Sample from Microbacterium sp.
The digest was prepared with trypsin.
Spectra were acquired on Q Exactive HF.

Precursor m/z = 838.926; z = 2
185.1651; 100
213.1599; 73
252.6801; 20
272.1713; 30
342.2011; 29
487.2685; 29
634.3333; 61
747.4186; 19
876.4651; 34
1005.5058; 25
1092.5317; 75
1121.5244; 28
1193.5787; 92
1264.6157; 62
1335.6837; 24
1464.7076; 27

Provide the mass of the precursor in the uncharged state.
1675.837 Da, which is the difference m/z − 1.00728 multiplied by 2.

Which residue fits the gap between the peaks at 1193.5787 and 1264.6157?
A residue mass of 71.0371, that of alanine (A), matches the observed gap of 71.0370.

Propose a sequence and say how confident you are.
{"LVEAATSEEIFTNPR": "secure"}

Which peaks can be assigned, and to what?
ion	m/z
y2	272.1713
y4	487.2685
y5	634.3333
y6	747.4186
y7	876.4651
y8	1005.5058
y9	1092.5317
y10	1193.5787
y11	1264.6157
y13	1464.7076
b2	213.1599
b3	342.2011
a2	185.1651

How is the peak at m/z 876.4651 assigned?
At m/z 876.4651 the ion is y7, which denotes the last 7 residues (EIFTNPR), charge 1+.

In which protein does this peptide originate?
ABC transporter ATP-binding protein (NMQ05_03930, A0ACD4B868, Microbacterium maritypicum), residues 534 to 548; the same sequence is also encoded elsewhere (other genes: 3).